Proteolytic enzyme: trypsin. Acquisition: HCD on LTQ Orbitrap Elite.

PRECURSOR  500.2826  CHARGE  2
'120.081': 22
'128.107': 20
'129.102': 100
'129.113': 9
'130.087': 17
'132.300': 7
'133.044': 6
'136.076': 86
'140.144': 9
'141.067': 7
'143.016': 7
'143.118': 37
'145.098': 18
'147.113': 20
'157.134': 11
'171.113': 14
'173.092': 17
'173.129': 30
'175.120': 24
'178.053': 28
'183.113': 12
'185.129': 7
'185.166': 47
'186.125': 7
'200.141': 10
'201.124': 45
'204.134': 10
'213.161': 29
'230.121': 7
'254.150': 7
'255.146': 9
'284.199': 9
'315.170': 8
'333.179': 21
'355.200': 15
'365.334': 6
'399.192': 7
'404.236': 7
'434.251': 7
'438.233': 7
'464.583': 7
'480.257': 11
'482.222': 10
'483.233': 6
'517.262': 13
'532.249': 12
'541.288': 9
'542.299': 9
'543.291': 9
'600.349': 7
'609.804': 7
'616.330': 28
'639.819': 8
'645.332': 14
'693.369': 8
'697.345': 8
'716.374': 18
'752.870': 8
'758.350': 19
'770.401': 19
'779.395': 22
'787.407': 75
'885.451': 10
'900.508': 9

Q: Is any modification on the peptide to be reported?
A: No, there is none to report.

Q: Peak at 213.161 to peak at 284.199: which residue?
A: Measured gap 71.038 versus residue mass 71.037: a match to alanine (A).

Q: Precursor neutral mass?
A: The m/z less the proton mass (1.00728), all multiplied by 2, is 998.551 Da.

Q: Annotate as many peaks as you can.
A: 175.120 y1 +R, 532.249 y4 +NEN, 645.332 y5 +L, 716.374 y6 +A, 787.407 y7 +A, 900.508 y8 +I, 213.161 b2 +VI, 284.199 b3 +A, 185.166 a2, 129.113 Imm-R

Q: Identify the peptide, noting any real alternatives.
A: VIAALNENR, 0.99

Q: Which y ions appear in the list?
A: y1, y4, y5, y6, y7 and y8.

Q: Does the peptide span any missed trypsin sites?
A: None present.

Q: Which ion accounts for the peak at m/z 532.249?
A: It is y4 at m/z 532.249: the last 4 residues (NENR), charge 1+.

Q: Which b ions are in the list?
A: b2 and b3.